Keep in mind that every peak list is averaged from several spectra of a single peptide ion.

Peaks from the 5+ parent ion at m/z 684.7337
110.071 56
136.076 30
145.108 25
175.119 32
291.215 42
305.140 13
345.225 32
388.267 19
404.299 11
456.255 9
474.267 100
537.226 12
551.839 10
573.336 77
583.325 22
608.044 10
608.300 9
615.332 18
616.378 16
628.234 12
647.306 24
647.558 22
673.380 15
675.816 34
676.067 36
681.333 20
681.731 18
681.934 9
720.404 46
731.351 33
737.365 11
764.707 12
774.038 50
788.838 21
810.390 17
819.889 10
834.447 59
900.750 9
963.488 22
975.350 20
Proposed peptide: (itraq4)-C(cam)YC(cam)MTDDK(itraq4)VDK(itraq4)TLEQHENFVEVAR
Estimated confidence: 0.99
Close rivals: -
Formula: C137[13C]9H231N38[15N]3O47S3
Calculated monoisotopic mass: 3418.6321 Da
Intensity explained: 64%
Stretches of unproven order: Y2-C3, M4-D6, D7-D10, K11-Q15, V22-A23
Matched peaks: 110.071 = immonium H, 136.076 = immonium Y, 145.108 = tag ion, 175.119 = y1, 305.140 = b1, 345.225 = y3, 456.255 = y4-H2O, 474.267 = y4, 573.336 = y5, 615.332 = y14 3+, 616.378 = internal K(itraq4)TLE, 628.234 = b3, 681.333 = precursor-NH3 5+, 720.404 = y6, 774.038 = b15 3+, 788.838 = b10 2+, 834.447 = y7, 900.750 = b18 3+, 963.488 = y8, 975.350 = b6

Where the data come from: The sample material stems from Plasmodium falciparum. Fragmentation technique: HCD.